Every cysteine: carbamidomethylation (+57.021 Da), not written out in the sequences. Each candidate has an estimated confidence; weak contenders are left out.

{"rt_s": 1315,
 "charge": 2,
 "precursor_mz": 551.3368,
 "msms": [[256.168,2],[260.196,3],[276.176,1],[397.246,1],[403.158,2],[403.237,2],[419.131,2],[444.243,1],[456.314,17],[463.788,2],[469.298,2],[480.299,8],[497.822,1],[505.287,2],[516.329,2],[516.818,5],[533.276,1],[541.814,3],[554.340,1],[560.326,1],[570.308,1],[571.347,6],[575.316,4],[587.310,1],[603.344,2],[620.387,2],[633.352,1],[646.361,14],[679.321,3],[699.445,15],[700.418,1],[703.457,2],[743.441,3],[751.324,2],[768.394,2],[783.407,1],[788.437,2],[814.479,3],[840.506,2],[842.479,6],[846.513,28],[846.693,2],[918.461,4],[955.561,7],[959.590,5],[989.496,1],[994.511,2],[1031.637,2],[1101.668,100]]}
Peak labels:
- 1101.668: p
- 846.513: y7
- 456.314: y4
- 699.445: y6
- 646.361: b6
- 480.299: y8^2
- 955.561: b9
- 571.347: y5
- 842.479: b8
- 959.590: y8
- 260.196: y2
- 814.479: a8
- 403.237: b4
- 256.168: b3
Proposed sequence: AAIFKDPVLK
Match confidence: 0.99
Modified residues: none
Intensity explained: 77%
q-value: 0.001
Residues whose order the peaks leave open: P7-V8

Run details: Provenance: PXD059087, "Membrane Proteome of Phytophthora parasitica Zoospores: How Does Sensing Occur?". Sample species: Phytophthora nicotianae. Sample details: material: zoospore cell body membrane fraction; time: zoospore stage; medium: V8 liquid medium, then 2% water agar for 7 days, zoospores released in water; extract: membrane-enriched (Mem-PER), SDS-PAGE gel band in-gel tryptic digest. Protein digestion was performed with trypsin. Data acquired on timsTOF Pro.